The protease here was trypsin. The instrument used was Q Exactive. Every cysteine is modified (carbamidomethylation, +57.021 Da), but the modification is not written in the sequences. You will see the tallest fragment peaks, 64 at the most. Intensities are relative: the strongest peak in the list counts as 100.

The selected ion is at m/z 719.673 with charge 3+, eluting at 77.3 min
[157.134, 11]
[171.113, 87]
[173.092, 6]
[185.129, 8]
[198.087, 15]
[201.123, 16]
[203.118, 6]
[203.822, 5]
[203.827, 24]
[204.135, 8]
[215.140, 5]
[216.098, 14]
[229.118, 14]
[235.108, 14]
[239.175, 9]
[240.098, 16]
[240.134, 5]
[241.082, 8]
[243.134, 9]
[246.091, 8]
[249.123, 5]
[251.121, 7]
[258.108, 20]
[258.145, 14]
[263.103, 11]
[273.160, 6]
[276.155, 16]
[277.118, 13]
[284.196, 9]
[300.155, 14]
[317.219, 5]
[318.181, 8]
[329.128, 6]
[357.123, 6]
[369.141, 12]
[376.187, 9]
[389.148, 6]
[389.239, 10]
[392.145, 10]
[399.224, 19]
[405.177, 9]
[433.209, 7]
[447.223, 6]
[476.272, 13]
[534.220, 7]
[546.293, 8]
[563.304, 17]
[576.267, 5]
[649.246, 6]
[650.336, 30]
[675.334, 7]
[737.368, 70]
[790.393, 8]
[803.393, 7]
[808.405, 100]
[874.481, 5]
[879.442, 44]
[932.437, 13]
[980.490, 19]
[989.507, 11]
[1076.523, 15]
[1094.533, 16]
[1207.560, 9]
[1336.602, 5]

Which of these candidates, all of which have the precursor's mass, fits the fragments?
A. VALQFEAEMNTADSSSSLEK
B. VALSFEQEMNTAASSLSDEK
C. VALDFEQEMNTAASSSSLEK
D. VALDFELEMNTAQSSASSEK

Option C. b and y ions that find a matching peak: 8 for A, 3 for B, 17 for C and 6 for D.

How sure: 0.99
Peak annotations: 157.134 internal AL-CO; 171.113 b2; 173.092 internal TA; 185.129 internal AL; 198.087 internal NT-H2O; 201.123 internal SL; 215.140 internal LE-CO; 216.098 internal NT; 229.118 internal LD; 235.108 internal DF-CO; 240.098 internal EQ-H2O; 243.134 internal LE; 246.091 internal MN; 249.123 internal FE-CO; 258.108 internal EQ; 258.145 y2-H2O; 263.103 internal DF; 276.155 y2; 277.118 internal FE; 284.196 b3; 300.155 internal ALD; 376.187 internal LDF; 389.148 internal QEM; 389.239 y3; 392.145 internal DFE; 399.224 b4; 405.177 internal FEQ; 447.223 internal ALDF; 476.272 y4; 534.220 internal FEQE; 546.293 b5; 563.304 y5; 650.336 y6; 675.334 b6; 737.368 y7; 790.393 y8-H2O; 803.393 b7; 808.405 y8; 879.442 y9; 932.437 b8; 980.490 y10; 1076.523 y11-H2O; 1094.533 y11; 1207.560 y12-H2O; 1336.602 y13-H2O